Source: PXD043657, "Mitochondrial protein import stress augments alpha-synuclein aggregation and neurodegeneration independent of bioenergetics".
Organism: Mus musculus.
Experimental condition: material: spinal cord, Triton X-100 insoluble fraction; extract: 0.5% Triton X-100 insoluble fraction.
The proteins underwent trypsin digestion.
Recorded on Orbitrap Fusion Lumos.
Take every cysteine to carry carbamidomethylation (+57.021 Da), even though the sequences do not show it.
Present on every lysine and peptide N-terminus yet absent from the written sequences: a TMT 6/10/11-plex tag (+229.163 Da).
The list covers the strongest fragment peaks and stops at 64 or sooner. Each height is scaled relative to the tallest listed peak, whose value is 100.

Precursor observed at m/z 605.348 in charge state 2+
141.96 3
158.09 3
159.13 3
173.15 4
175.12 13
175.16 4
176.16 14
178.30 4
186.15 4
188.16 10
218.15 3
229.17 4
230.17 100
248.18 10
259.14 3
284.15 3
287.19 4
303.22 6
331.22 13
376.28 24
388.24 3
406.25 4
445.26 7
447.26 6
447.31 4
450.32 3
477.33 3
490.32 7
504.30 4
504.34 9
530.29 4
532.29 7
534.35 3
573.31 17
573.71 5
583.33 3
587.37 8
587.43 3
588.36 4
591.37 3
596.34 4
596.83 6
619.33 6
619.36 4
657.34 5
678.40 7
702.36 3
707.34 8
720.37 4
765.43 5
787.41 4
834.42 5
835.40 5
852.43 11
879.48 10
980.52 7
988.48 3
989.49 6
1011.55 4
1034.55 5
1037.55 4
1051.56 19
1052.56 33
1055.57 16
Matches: {"TNSSTNK": "99%"}
Molecular formula: C44[13C]8H90N12[15N]2O18
Calculated mass: 1208.6767 Da
Share of listed intensity explained: 42%
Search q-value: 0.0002
Taxon: Mus musculus
Precursor neutral mass: 1208.681 Da
Order taken from the database: none
Ions assigned: 230.17 whole tag, 376.28 y1, 331.22 b1, 879.48 y6, 445.26 b2, 532.29 b3, 678.40 y4, 490.32 y2, 303.22 a1, 596.83 p-17(2+), 619.33 b4, 765.43 y5, 834.42 b6, 504.30 a3, 720.37 b5, 596.34 p-18(2+), 702.36 b5-18, 591.37 y3